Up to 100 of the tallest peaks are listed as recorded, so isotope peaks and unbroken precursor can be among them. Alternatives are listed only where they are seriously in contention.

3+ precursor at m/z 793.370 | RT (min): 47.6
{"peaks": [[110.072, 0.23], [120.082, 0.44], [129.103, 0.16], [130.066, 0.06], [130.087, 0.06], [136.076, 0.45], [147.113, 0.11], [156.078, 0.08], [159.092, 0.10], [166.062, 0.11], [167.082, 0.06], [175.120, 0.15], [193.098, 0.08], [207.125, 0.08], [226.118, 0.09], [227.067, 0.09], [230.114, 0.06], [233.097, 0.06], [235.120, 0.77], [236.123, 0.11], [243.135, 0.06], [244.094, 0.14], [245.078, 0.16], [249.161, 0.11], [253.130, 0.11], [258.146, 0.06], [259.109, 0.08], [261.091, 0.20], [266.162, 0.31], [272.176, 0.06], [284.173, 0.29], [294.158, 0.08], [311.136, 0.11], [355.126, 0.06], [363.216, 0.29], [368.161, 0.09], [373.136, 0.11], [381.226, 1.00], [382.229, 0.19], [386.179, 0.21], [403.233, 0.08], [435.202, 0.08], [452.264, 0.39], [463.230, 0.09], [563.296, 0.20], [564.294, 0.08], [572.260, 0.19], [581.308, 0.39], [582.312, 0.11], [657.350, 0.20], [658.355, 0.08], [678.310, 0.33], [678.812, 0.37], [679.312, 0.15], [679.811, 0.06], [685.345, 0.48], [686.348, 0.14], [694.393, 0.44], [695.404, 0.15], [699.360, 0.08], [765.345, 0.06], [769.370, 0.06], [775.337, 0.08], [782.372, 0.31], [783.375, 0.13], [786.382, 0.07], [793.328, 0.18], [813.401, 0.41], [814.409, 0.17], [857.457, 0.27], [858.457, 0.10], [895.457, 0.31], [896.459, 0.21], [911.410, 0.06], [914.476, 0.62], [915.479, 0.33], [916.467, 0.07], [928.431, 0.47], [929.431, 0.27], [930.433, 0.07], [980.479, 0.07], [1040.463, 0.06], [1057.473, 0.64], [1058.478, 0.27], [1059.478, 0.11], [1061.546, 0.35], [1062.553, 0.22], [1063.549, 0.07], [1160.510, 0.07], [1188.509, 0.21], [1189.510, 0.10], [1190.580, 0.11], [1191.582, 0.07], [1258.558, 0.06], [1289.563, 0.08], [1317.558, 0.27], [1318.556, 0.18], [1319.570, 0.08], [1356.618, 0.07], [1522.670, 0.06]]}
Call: NDRWIQDEMEFGYIEAPHK
Estimated confidence: 99%
Alternative assignments: none
Mods: none
Molecular formula: C106H152N28O33S
Calculated monoisotopic mass: 2377.0797 Da
Matched intensity: 76%
Precursor neutral mass: 2377.088 Da
Fragment assignments: 147.113 = y1; 284.173 = y2; 381.226 = y3; 452.264 = y4; 581.308 = y5; 694.393 = y6; 857.457 = y7; 914.476 = y8; 1061.546 = y9; 1190.580 = y10; 386.179 = b3; 572.260 = b4; 685.345 = b5; 813.401 = b6; 928.431 = b7; 1057.473 = b8; 1188.509 = b9; 1317.558 = b10; 129.103 = y1-H2O; 130.087 = y1-NH3; 266.162 = y2-H2O; 363.216 = y3-H2O; 563.296 = y5-H2O; 911.410 = b7-NH3; 657.350 = a5; 1289.563 = a10; 207.125 = int(PH-CO); 227.067 = int(DE-H2O); 233.097 = int(EM-CO); 235.120 = int(PH); 243.135 = int(IE); 244.094 = int(QD); 245.078 = int(DE); 261.091 = int(EM); 355.126 = int(QDE-H2O); 368.161 = int(FGY); 373.136 = int(QDE); 435.202 = int(EAPH); 110.072 = imm(H); 120.082 = imm(F); 136.076 = imm(Y); 159.092 = imm(W); 236.123 = int(PH) iso1; 382.229 = y3 iso1; 582.312 = y5 iso1; 658.355 = a5 iso1; 686.348 = b5 iso1; 814.409 = b6 iso1; 858.457 = y7 iso1; 915.479 = y8 iso1; 929.431 = b7 iso1; 930.433 = b7 iso2; 1058.478 = b8 iso1; 1059.478 = b8 iso2; 1062.553 = y9 iso1; 1063.549 = y9 iso2; 1189.510 = b9 iso1; 1191.582 = y10 iso1; 1318.556 = b10 iso1; 1319.570 = b10 iso2

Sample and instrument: The sample material stems from Homo sapiens. The protease used was trypsin. Precursor fragmentation: HCD.